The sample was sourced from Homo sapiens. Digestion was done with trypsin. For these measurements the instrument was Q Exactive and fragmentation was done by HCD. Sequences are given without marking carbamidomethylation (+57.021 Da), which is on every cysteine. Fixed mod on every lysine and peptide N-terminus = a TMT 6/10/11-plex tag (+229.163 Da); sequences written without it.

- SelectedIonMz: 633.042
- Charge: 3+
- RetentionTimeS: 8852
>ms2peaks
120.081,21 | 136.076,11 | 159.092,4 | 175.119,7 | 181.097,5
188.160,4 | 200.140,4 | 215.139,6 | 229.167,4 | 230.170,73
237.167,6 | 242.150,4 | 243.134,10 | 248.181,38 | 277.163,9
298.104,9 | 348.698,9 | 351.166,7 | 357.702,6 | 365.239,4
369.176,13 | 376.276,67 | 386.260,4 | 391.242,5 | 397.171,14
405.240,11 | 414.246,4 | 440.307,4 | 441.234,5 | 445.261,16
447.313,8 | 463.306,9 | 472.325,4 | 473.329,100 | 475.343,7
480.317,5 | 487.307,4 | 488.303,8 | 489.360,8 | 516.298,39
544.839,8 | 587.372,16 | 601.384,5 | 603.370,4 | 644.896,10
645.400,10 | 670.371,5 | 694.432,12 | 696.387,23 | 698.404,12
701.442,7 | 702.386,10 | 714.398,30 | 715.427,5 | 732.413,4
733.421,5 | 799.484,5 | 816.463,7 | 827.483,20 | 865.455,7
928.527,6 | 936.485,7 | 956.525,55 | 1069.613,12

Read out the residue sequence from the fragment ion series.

The precursor ion (m/z 633.042, charge 3+) has a neutral mass of 1896.104 Da.

With water plus a proton (19.018) as the starting point, the y ladder from the C-terminus reads:
y1 376.276: +357.258 = K(+229.16)
y2 473.329: +97.053 = P
y3 587.372: +114.043 = N
y4 715.427: +128.055 = Q
Between the last y ion and the whole peptide (MH+): 1181.68 = a stretch that the mass alone does not identify

b series, read from the N-terminus, starting from a proton (1.007):
b2 445.261: +444.254 = tentatively N + T, or Q + S, after taking off the terminal +229.16, order unknown
b3 516.298: +71.037 = A
b5 714.398: +198.100 = tentatively P + T, order unknown
b6 827.483: +113.085 = L/I
b7 956.525: +129.042 = E
b8 1069.613: +113.088 = L/I

Given the precursor mass, the b ion at 1069.613 and the y ion at 715.427 break bonds that are 113.08 apart: L/I

So far the sequence reads <gap 444.254>A<gap 198.100>LELLQNPK, with masses in place of the unread parts. Leu and Ile weigh the same, so both are written L.

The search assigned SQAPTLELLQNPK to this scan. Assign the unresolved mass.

Gap 444.254 -> (tmt)-SQ (444.254)
Gap 198.100 -> PT (198.100)
Total: 1896.109 Da calculated, 1896.104 Da from the precursor.

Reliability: 99%
Assigned peaks:
internal TL	215.139
cleaved tag	230.170
y2^2	237.167
internal LQ	242.150
internal LE	243.134
y1	376.276
internal PTLE	441.234
b2	445.261
y2	473.329
a3	488.303
b3	516.298
y3	587.372
b5-18	696.387
y4-17	698.404
b5	714.398
y4	715.427
a6	799.484
b6	827.483
a7	928.527
b7	956.525
b8	1069.613